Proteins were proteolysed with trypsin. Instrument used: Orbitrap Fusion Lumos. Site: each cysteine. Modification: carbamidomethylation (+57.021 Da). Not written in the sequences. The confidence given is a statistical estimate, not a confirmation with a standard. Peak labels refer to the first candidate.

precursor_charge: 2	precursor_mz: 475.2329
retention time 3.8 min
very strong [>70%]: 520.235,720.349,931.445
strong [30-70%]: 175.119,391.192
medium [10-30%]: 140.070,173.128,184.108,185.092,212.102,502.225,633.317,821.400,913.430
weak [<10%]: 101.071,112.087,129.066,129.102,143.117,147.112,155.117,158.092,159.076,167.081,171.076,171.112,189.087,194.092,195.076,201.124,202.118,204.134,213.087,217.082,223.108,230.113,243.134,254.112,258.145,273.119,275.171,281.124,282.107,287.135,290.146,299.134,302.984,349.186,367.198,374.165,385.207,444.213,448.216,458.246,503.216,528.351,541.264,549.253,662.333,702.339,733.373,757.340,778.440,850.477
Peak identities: y1 at 175.119; y2 at 290.146; y3 at 391.192; y4 at 520.235; y5 at 633.317; y6 at 720.349; y7 at 821.400; b2 at 230.113; y1-NH3 at 158.092; y2-NH3 at 273.119; y3-NH3 at 374.165; y4-H2O at 502.225; y6-H2O at 702.339; b2-H2O at 212.102; b2-NH3 at 213.087; b3-H2O at 299.134; b5-H2O at 541.264; b7-H2O at 757.340; a1 at 101.071; a2 at 202.118; int. TS-H2O at 171.076; int. SI-CO at 173.128; int. TS at 189.087; int. SI at 201.124; int. TD at 217.082; int. IE at 243.134; imm R-NH3 at 112.087
Best candidate: QTSIETDR, near certain, 99%
Error: +0.0 ppm
Matched intensity: 61%
Backbone bonds with an ion: 7 of 7
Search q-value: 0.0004
Observed mass: 948.451 Da
Order not fixed by the main ion series: none